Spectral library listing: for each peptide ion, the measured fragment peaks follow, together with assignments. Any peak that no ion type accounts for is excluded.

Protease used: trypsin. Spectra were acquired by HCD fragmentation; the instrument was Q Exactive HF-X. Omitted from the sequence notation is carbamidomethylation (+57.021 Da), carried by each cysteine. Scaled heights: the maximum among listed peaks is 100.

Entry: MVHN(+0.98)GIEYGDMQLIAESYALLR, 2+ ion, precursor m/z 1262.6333
    (110.073) 33 imm(H)
    (175.122) 19 y1
    (253.095) 18 internal HN(+0.98)
    (350.168) 14 b3-H2O
    (368.180) 80 b3
    (472.328) 11 y4
    (483.210) 30 b4
    (540.234) 9 b5
    (653.312) 19 b6
    (722.436) 21 y6
    (782.358) 23 b7
    (851.471) 11 y7
    (922.512) 41 y8
    (945.421) 17 b8
    (1035.595) 16 y9
    (1117.470) 20 b10
    (1138.573) 18 y20-H2O++
    (1139.060) 15 y20-NH3++
    (1147.581) 100 y20++
    (1253.613) 35 parent-H2O++
    (1276.740) 11 y11
    (1376.585) 8 b12
    (1407.772) 30 y12
    (1489.656) 9 b13
    (1579.841) 30 y14
    (1602.733) 12 b14
    (1742.912) 17 y15
    (1871.943) 13 y16
    (2042.025) 13 y18
    (2157.065) 8 y19
Chance of being right: 0.99